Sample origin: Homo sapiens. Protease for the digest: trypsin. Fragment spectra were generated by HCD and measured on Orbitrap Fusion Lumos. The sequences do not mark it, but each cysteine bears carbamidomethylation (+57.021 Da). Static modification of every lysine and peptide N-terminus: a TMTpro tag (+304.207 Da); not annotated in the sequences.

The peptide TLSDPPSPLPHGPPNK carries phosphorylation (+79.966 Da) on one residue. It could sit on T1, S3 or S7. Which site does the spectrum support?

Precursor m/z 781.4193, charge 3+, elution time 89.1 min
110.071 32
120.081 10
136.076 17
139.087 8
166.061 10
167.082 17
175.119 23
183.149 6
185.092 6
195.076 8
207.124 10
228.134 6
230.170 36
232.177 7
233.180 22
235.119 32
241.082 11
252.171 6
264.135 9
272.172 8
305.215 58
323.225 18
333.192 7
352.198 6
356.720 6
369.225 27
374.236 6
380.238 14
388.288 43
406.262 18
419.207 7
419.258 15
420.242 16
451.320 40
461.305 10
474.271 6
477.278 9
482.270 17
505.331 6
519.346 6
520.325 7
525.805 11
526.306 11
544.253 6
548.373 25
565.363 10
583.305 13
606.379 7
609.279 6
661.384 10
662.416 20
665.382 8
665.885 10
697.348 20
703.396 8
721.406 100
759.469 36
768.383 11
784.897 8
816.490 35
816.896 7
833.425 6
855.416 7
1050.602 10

S7 bears the modification, and the peptide is TLSDPPS[Phospho]PLPHGPPNK. b3 at 606.379 and b4 at 721.406: consistent with S7, not with S3. Judged by b1 at 406.262, b3 at 606.379 and b4 at 721.406, the fit is to S7 and not to T1.

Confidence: 99%
Interpreted peaks:
* 451.320 = y1
* 565.363 = y2
* 662.416 = y3
* 759.469 = y4
* 380.238 = y4^2+
* 816.490 = y5
* 477.278 = y6^2+
* 1050.602 = y7
* 525.805 = y7^2+
* 406.262 = b1
* 519.346 = b2
* 606.379 = b3
* 721.406 = b4
* 665.382 = y10-98^2+
* 703.396 = b4-18
* 110.071 = immonium H
* 305.215 = whole tag
* 526.306 = y7^2+ iso1
* 665.885 = y10-98^2+ iso1